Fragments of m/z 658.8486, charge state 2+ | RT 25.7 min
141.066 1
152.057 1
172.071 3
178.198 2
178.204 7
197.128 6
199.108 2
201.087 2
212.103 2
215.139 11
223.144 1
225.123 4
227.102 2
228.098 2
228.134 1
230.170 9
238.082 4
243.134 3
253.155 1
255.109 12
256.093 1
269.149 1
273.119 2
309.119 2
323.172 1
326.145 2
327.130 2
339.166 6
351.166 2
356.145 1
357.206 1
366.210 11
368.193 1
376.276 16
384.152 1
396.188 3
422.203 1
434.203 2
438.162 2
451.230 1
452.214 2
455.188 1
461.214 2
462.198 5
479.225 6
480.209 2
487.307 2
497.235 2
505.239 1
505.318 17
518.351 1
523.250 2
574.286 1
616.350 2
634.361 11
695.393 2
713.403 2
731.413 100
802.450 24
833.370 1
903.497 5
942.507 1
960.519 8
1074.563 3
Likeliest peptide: ELNGTAPEEK[TMT6plex] (99%)
Modified residues: a TMT 6/10/11-plex tag on K10; Theoretical neutral mass: 1315.6823 Da; Precursor mass error: +0.3 ppm; Backbone bonds with an ion: 8 of 9; Order not shown by the fragments: E1-L2
Peak annotations: 376.276: y1+; 505.318: y2+; 634.361: y3+; 731.413: y4+; 802.450: y5+; 903.497: y6+; 960.519: y7+; 1074.563: y8+; 243.134: b2+; 487.307: y2-H2O+; 616.350: y3-H2O+; 713.403: y4-H2O+; 942.507: y7-H2O+; 225.123: b2-H2O+; 339.166: b3-H2O+; 396.188: b4-H2O+; 497.235: b5-H2O+; 215.139: a2+; 172.071: int(NG); 199.108: int(PE-CO); 227.102: int(PE); 228.134: int(LN); 255.109: int(NGT-H2O); 273.119: int(NGT); 356.145: int(PEE); 230.170: whole tag

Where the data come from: The sample was prepared from Mus musculus. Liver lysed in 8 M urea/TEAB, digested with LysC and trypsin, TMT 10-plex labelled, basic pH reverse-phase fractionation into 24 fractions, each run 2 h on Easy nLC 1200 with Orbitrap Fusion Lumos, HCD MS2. Experimental condition: run type: fraction series; material: liver; genotype: Hlcs floxed; time: 24 h fasted; tmt mix: eGFP-injected control and iCre-injected Hlcs liver knockout; fraction: 20. The proteins were cleaved with trypsin. The spectra come from Orbitrap Fusion Lumos, and fragmentation was by HCD.